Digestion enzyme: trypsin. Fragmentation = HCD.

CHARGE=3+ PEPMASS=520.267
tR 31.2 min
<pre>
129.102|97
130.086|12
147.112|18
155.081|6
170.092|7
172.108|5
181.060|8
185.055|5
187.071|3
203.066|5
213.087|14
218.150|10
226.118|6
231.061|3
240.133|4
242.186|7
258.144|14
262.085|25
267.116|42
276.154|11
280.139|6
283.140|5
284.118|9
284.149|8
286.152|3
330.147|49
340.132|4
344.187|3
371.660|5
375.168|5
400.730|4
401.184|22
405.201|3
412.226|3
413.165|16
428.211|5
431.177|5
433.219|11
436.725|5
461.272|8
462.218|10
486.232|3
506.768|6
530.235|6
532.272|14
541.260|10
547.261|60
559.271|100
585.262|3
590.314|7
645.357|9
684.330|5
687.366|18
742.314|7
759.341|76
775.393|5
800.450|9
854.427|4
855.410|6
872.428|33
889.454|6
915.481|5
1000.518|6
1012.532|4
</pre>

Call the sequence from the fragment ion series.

Precursor m/z 520.267, charge 3+, neutral mass 1557.779 Da.

In the y series, reading runs from the C-terminus and begins at water plus a proton (19.018):
y1 147.112: +128.094 = K
y2 276.154: +129.042 = E
y3 405.201: +129.047 = E
y4 462.218: +57.017 = G
y5 559.271: +97.053 = P
y6 687.366: +128.095 = K
y7 800.450: +113.084 = L/I
y8 915.481: +115.031 = D
y9 1012.532: +97.051 = P
MH+ exceeds the last y ion by 546.25, corresponding to a gap of unknown composition

Reading from the N-terminal end, the b series starts at a proton (1.007):
b2 286.152: +285.145 = a gap that fits E + R, or V + W (order open)
b3 433.219: +147.067 = F
b4 547.261: +114.042 = N
b6 759.341: +212.080 = a gap that fits D + P (order open)
b7 872.428: +113.087 = L/I
b8 1000.518: +128.090 = K

Reading, N- to C-terminus: [285.145]FNPDLKPGEEK (unresolved stretches are given as masses). Leu and Ile weigh the same, so both are written L.

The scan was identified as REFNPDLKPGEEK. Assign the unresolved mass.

285.145 = RE (calculated 285.144)
The whole peptide comes to 1557.779 Da, against 1557.779 measured.

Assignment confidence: very high, 99%
Labelled peaks:
m/z 129.102: y1-H2O
m/z 130.086: y1-NH3
m/z 147.112: y1
m/z 155.081: int PG
m/z 187.071: int GE
m/z 213.087: int PD
m/z 242.186: int LK
m/z 258.144: y2-H2O
m/z 276.154: y2
m/z 280.139: y5(2+)
m/z 286.152: b2
m/z 344.187: y6(2+)
m/z 371.660: b6-NH3(2+)
m/z 400.730: y7(2+)
m/z 405.201: y3
m/z 413.165: int PGEE
m/z 433.219: b3
m/z 462.218: y4
m/z 506.768: y9(2+)
m/z 530.235: b4-NH3
m/z 541.260: y5-H2O
m/z 547.261: b4
m/z 559.271: y5
m/z 687.366: y6
m/z 742.314: b6-NH3
m/z 759.341: b6
m/z 800.450: y7
m/z 872.428: b7
m/z 915.481: y8
m/z 1000.518: b8
m/z 1012.532: y9